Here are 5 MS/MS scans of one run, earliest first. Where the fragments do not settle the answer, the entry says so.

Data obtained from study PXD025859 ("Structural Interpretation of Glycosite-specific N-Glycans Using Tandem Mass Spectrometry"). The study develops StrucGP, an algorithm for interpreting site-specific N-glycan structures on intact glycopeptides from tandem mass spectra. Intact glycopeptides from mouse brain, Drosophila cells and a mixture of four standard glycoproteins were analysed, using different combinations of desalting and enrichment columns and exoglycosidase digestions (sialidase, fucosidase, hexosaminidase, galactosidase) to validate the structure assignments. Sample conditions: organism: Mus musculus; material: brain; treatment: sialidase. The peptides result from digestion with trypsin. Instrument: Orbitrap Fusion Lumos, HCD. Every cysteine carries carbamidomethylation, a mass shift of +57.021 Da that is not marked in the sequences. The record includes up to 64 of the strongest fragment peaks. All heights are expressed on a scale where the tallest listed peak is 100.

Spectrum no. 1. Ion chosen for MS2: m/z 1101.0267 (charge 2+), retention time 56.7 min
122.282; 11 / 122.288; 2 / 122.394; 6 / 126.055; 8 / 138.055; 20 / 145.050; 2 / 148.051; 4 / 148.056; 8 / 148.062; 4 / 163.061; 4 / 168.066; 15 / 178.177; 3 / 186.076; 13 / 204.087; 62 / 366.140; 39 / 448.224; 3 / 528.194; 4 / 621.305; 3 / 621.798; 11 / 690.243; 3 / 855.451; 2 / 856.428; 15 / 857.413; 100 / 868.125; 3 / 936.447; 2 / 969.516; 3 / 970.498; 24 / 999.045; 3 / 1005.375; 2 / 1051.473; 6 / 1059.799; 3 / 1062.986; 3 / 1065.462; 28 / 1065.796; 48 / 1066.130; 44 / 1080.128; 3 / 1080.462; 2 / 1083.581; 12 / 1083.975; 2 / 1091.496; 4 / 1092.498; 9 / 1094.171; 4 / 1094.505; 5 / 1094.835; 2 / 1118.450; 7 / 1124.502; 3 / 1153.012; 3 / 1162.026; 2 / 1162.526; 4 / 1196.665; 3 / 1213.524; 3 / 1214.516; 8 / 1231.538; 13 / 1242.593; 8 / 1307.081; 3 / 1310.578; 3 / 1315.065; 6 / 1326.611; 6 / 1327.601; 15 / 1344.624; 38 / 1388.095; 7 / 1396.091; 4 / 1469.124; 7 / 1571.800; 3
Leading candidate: NTNDANSCQIIIPQNQVN(deam)R(cit)
Match confidence: 15%
Also possible: NTNDANSCQIIIPQNQ(deam)VNR(cit) (10%); NTNDANSCQIIIPQN(deam)QVNR(cit) (10%); NTNDANSCQIIIPQ(deam)NQVNR(cit) (10%); none of these (55%)
Labelled peaks under the best match: 857.413 y7, 936.447 y16++, 970.498 y8, 1005.375 b9, 1083.581 y9, 1092.498 parent-NH3++, 1118.450 b10, 1196.665 y10, 1213.524 b11-H2O, 1214.516 b11-NH3, 1231.538 b11, 1326.611 b12-H2O, 1327.601 b12-NH3, 1344.624 b12, 1571.800 y13

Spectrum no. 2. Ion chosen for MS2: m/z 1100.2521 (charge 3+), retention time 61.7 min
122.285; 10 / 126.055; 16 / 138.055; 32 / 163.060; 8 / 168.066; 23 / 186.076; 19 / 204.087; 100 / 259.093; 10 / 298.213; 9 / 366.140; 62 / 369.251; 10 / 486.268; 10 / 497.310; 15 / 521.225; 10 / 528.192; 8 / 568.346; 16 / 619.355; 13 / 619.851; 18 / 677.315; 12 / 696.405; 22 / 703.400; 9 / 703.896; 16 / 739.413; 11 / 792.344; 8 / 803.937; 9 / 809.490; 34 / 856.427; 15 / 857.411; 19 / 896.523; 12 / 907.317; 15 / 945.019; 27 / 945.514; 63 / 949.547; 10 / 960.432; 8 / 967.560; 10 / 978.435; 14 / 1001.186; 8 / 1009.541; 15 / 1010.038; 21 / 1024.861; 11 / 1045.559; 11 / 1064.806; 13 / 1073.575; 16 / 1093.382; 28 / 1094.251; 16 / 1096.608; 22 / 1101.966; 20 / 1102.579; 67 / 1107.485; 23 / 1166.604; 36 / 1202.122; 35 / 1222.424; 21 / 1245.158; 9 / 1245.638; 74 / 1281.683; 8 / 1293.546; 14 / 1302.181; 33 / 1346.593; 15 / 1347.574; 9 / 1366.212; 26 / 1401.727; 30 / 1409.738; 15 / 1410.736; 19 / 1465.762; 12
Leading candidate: ILAAQAQLSAQGGAQ(deam)PSVEAPAPPRPTATQ(deam)LTR
Match confidence: 60%
Also possible: ILAAQAQLSAQ(deam)GGAQPSVEAPAPPRPTATQ(deam)LTR (20%); none of these (20%)
Labelled peaks under the best match: 298.213 b3, 369.251 b4, 497.310 b5, 568.346 b6, 619.851 y11++, 696.405 b7, 703.896 y13++, 739.413 y14++, 803.937 y15++, 809.490 b8, 896.523 b9, 945.514 y18++, 949.547 b10-H2O, 967.560 b10, 1001.186 y30+++, 1010.038 y19++, 1024.861 y31+++, 1045.559 y20++, 1094.251 parent-H2O+++, 1102.579 y22++, 1166.604 y23++, 1202.122 y24++, 1245.638 y25++, 1302.181 y26++, 1366.212 y27++, 1401.727 y28++, 1409.738 b15, 1410.736 b15 M+1, 1465.762 y29++

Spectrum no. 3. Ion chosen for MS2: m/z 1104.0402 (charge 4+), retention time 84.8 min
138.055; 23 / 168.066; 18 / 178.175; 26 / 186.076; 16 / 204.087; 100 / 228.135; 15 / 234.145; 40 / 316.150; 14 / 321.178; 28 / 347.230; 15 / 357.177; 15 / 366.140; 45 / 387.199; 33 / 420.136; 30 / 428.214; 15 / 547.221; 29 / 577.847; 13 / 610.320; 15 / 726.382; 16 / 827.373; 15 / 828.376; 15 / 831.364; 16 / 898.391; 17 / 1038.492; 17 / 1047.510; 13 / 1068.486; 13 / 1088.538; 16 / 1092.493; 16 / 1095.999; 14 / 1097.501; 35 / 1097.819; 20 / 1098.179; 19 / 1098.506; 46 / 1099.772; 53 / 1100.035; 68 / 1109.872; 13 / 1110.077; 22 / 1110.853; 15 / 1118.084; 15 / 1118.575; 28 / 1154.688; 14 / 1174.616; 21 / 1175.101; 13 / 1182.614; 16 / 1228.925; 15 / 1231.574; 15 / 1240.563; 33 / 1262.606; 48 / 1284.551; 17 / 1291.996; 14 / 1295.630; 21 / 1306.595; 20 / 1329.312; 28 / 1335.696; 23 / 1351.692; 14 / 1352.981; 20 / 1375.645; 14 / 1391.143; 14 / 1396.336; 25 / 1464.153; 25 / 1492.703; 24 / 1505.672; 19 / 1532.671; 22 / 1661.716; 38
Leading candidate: LNQ(deam)ATVTSNRPGLFYGQCSEICGSN(deam)HSFMPIVLEM(ox)VPLK
Match confidence: 30%
Also possible: LNQ(deam)ATVTSNRPGLFYGQCSEICGSNHSFMPIVLEM(ox)VPLK with an M+1 precursor (15%); LNQ(deam)ATVTSNRPGLFYGQ(deam)CSEICGSNHSFMPIVLEM(ox)VPLK (10%); LNQATVTSNRPGLFYGQCSEICGSN(deam)HSFMPIVLEM(ox)VPLK with an M+1 precursor (5%); none of these (40%)
Labelled peaks under the best match: 228.135 b2, 357.177 b3, 428.214 b4, 577.847 y10++, 610.320 b6-H2O, 1038.492 y18++, 1099.772 parent-NH3++++, 1109.872 y29+++, 1154.688 y10, 1228.925 y32+++, 1240.563 b22-H2O++, 1262.606 y33+++, 1295.630 y34+++, 1329.312 y35+++, 1335.696 b13-H2O, 1352.981 b36+++, 1375.645 y24++

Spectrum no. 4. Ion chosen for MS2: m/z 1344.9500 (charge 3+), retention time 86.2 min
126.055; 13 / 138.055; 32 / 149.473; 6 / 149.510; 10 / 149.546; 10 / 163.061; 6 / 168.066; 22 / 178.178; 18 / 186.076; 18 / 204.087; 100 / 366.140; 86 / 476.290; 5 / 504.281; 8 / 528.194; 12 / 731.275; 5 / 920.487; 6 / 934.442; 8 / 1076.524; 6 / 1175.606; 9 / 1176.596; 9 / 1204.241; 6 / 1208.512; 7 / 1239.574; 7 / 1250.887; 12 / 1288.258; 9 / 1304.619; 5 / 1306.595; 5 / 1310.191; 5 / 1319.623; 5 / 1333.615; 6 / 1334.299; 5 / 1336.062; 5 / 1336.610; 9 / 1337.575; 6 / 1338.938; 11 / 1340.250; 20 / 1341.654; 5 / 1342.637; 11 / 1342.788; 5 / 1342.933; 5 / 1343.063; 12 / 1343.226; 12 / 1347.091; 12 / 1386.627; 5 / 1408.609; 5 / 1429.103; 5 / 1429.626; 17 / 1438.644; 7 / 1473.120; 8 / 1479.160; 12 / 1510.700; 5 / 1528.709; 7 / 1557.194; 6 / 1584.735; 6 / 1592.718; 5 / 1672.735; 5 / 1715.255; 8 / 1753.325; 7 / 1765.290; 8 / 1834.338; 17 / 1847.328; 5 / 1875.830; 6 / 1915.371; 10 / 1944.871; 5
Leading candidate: GILGYTEDQVVSCDFN(-nh3)SNSHSSTFDAGAGIALNDNFVK
Match confidence: 15%
Also possible: GILGYTEDQVVSCDFNSN(-nh3)SHSSTFDAGAGIALNDNFVK (15%); none of these (70%)
Labelled peaks under the best match: 476.290 a5, 504.281 b5, 920.487 y8, 1076.524 b10, 1175.606 b11, 1239.574 y24-H2O++, 1288.258 y36+++, 1338.938 parent-H2O+++, 1429.626 y27++, 1479.160 y28++, 1528.709 y29++, 1557.194 b30++, 1592.718 b31++, 1765.290 y33++

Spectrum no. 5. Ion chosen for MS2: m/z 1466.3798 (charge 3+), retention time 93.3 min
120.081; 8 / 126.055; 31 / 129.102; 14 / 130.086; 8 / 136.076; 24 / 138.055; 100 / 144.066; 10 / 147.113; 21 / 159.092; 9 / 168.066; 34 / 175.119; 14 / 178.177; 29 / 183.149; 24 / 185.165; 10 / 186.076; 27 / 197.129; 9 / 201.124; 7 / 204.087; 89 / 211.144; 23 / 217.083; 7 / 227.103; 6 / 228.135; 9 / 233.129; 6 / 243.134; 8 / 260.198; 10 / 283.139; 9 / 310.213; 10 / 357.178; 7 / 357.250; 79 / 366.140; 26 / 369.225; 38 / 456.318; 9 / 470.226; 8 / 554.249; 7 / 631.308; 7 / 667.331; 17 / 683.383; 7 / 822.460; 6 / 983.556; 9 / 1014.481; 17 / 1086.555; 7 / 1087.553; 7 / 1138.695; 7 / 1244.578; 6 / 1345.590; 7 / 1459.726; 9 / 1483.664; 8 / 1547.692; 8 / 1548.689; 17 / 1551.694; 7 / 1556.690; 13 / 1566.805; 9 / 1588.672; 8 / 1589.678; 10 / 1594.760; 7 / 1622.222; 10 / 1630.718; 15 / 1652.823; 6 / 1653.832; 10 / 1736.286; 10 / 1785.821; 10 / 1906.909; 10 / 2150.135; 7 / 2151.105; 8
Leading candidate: LNQ(deam)ATVTSN(deam)RPGLFYGQCSEICGSNHSFMPIVLEMVPLK
Match confidence: 20%
Also possible: LNQ(deam)ATVTSNRPGLFYGQCSEICGSN(deam)HSFMPIVLEMVPLK (15%); LNQ(deam)ATVTSNRPGLFYGQ(deam)CSEICGSNHSFMPIVLEMVPLK (15%); none of these (50%)
Labelled peaks under the best match: 120.081 Imm-F, 129.102 y1-H2O, 130.086 y1-NH3, 136.076 Imm-Y, 147.113 y1, 228.135 b2, 260.198 y2, 357.178 b3, 357.250 y3, 456.318 y4, 1086.555 y19++, 1138.695 y10